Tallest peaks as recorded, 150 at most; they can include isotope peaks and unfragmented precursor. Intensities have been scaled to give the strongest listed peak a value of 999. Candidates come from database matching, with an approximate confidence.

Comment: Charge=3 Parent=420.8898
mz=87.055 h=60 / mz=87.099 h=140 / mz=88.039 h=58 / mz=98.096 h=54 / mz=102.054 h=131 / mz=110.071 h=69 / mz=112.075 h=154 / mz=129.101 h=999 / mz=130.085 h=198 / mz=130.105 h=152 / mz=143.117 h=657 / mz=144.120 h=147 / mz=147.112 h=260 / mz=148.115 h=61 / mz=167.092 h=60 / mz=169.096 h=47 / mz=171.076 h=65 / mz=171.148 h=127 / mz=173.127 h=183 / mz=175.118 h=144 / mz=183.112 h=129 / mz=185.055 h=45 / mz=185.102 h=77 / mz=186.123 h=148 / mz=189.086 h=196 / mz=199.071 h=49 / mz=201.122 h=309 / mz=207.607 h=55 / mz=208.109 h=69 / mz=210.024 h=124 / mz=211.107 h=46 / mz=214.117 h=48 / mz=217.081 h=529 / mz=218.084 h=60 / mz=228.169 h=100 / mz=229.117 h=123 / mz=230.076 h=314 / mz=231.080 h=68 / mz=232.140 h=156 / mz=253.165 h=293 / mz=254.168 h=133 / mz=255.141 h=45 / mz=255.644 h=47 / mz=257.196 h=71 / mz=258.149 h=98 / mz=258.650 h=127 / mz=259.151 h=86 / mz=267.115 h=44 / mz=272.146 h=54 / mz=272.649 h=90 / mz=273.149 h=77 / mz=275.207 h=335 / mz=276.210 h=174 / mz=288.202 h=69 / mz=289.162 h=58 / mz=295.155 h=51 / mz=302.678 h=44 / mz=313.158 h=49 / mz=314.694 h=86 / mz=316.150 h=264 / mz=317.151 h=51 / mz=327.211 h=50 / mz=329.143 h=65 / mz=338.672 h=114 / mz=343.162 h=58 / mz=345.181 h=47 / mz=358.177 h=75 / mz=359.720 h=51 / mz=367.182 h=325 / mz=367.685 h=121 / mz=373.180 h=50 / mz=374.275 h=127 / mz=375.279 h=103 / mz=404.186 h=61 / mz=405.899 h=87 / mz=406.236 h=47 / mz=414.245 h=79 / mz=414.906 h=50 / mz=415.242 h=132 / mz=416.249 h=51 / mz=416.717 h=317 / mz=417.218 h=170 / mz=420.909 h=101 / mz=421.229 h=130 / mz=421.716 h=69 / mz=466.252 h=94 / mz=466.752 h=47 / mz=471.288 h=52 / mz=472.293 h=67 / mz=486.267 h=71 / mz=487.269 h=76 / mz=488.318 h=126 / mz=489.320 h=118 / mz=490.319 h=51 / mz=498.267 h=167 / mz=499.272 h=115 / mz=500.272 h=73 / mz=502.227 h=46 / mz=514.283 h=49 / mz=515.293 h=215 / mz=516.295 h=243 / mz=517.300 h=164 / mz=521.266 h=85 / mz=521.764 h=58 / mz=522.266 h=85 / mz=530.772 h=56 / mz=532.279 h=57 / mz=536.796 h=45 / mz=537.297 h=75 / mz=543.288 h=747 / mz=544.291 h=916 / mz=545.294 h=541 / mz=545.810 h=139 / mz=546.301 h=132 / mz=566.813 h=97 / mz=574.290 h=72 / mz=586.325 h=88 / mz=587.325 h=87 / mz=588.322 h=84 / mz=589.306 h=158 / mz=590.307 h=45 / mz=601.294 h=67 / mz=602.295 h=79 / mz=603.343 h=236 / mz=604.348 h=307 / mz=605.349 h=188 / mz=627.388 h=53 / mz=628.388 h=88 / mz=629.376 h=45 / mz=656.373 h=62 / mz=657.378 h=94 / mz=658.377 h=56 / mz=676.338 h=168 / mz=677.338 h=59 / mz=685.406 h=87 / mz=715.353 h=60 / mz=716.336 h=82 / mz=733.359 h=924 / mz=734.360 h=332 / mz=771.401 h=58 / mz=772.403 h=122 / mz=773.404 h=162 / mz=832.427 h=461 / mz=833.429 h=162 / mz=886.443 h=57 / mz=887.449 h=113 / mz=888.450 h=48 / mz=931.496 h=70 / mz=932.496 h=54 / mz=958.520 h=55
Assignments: 175.12 is y1, 232.14 is y2, 404.19 is y3, 532.28 is y4, 589.31 is y5, 295.16 is y5²⁺, 676.34 is y6, 338.67 is y6²⁺, 733.36 is y7, 367.18 is y7²⁺, 832.43 is y8, 416.72 is y8²⁺, 931.50 is y9, 466.25 is y9²⁺, 530.77 is y10²⁺, 574.29 is y11²⁺, 201.12 is b2, 715.35 is y7-H2O, 716.34 is y7-NH3, 358.18 is y7-H2O²⁺, 183.11 is b2-H2O, 173.13 is a2, 316.15 is internal-SEV, 102.05 is immonium E, 317.15 is internal-SEV 13C, 367.69 is y7²⁺ 13C, 417.22 is y8²⁺ 13C, 466.75 is y9²⁺ 13C, 590.31 is y5 13C, 677.34 is y6 13C, 734.36 is y7 13C, 833.43 is y8 13C, 932.50 is y9 13C
Sequences that fit:
1. LSEVVGSGKD[Carbamidomethyl]GR [favoured, 70%]

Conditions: Derived from Mus musculus. The sample: material: keratinocytes; genotype: Cre-inducible TurboID-MAP3K1 transgenic. The protein sample was treated with trypsin for digestion. Mass spectrometer Orbitrap Eclipse, fragmentation HCD.